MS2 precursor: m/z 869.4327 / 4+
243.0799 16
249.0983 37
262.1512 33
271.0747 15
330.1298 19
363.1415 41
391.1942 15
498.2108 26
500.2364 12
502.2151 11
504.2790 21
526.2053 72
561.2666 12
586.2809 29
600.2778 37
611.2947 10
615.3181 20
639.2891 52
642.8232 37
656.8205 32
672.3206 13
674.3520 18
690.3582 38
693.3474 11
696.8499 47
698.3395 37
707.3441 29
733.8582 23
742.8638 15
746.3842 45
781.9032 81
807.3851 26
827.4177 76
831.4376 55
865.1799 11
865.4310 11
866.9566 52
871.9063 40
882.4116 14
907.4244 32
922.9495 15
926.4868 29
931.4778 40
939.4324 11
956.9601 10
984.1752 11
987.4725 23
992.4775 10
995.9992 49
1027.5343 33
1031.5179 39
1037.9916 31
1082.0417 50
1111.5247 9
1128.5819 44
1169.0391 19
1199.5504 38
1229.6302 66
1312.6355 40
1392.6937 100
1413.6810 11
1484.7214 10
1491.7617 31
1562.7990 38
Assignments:
b2: 249.0983
y2: 262.1512
internal AEE: 330.1298
b3: 363.1415
y3: 391.1942
a4: 498.2108
y4: 504.2790
b4: 526.2053
b10 2+: 600.2778
a5: 611.2947
y10 2+: 615.3181
b5: 639.2891
b11 2+: 656.8205
y5: 690.3582
y11 2+: 696.8499
b12-H2O 2+: 698.3395
b12 2+: 707.3441
b13-H2O 2+: 733.8582
b13 2+: 742.8638
y12 2+: 746.3842
y13 2+: 781.9032
b14 2+: 807.3851
y6: 827.4177
y14 2+: 831.4376
prec-NH3 4+: 865.1799
prec-NH3 4+ isotope: 865.4310
y15 2+: 866.9566
b15 2+: 871.9063
b7: 882.4116
b16 2+: 907.4244
y7: 926.4868
y16 2+: 931.4778
b8: 939.4324
b17 2+: 956.9601
b18 2+: 992.4775
y17 2+: 995.9992
y8: 1027.5343
y18 2+: 1031.5179
y19 2+: 1082.0417
y9: 1128.5819
b10: 1199.5504
y10: 1229.6302
b11: 1312.6355
y11: 1392.6937
b12: 1413.6810
b13: 1484.7214
y12: 1491.7617
y13: 1562.7990
Top candidate: [-17.0265]-QHNYLKDGPYITAEEAVAVYTTTVHWLESR 99%
PTMs: cyclisation to pyroglutamate on the N-terminus
Precursor mass error: +3.6 ppm
Order not fixed by the main ion series: Q1-H2, K6-D7, P9-Y10, S29-R30

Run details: The material is from Homo sapiens. Sample conditions: strain: HEK293T; material: cells; treatment: MAGED2 R446C bait; genotype: MAGED2 R446C. Digest: trypsin. Spectra were acquired by HCD fragmentation.